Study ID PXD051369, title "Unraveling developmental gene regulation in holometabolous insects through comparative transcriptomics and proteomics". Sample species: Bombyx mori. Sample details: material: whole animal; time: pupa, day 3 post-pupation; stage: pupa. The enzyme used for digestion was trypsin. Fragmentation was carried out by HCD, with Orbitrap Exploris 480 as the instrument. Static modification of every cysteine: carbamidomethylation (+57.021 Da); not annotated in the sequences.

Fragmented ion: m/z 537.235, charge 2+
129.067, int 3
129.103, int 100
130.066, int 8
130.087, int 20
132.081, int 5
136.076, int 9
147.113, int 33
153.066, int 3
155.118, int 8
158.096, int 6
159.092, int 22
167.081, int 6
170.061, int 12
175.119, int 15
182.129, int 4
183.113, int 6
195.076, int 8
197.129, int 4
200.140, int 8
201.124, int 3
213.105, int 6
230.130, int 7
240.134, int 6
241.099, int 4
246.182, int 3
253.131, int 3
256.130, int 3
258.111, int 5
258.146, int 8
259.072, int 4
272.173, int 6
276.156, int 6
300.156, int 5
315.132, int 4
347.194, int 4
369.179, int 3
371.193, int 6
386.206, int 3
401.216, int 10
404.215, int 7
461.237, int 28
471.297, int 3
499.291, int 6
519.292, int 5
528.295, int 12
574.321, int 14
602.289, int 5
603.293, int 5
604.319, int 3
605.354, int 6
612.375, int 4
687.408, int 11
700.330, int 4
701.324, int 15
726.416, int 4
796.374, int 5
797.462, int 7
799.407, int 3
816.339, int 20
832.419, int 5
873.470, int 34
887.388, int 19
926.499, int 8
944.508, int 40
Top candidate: WADGNEPER (99%)
Modifications: none
Molecular formula: C45H64N14O17
Monoisotopic mass: 1072.4574 Da
Fragment annotation:
129.067, int 3 ?
129.103, int 100 ?
130.066, int 8 ?
130.087, int 20 ?
132.081, int 5 ?
136.076, int 9 ?
147.113, int 33 ?
153.066, int 3 ?
155.118, int 8 ?
158.096, int 6 ?
159.092, int 22 Imm-W
167.081, int 6 ?
170.061, int 12 ?
175.119, int 15 y1
182.129, int 4 ?
183.113, int 6 ?
195.076, int 8 ?
197.129, int 4 ?
200.140, int 8 ?
201.124, int 3 ?
213.105, int 6 ?
230.130, int 7 a2
240.134, int 6 ?
241.099, int 4 ?
246.182, int 3 ?
253.131, int 3 ?
256.130, int 3 ?
258.111, int 5 ?
258.146, int 8 ?
259.072, int 4 ?
272.173, int 6 ?
276.156, int 6 ?
300.156, int 5 ?
315.132, int 4 ?
347.194, int 4 ?
369.179, int 3 ?
371.193, int 6 ?
386.206, int 3 ?
401.216, int 10 y3
404.215, int 7 ?
461.237, int 28 ?
471.297, int 3 ?
499.291, int 6 ?
519.292, int 5 ?
528.295, int 12 ?
574.321, int 14 ?
602.289, int 5 ?
603.293, int 5 ?
604.319, int 3 ?
605.354, int 6 ?
612.375, int 4 ?
687.408, int 11 ?
700.330, int 4 ?
701.324, int 15 y6
726.416, int 4 ?
796.374, int 5 ?
797.462, int 7 ?
799.407, int 3 ?
816.339, int 20 ?
832.419, int 5 ?
873.470, int 34 ?
887.388, int 19 y8
926.499, int 8 ?
944.508, int 40 ?
Probably co-isolated: KAGELIGGAEK, charge 2, m/z 536.80; its peaks: 147.113 is y1; 200.140 is b2; 276.156 is y2; 347.194 is y3; 386.206 is b4; 404.215 is y4; 461.237 is y5; 499.291 is b5; 574.321 is y6; 612.375 is b6; 687.408 is y7; 726.416 is b8; 873.470 is y9; 926.499 is b10; 944.508 is y10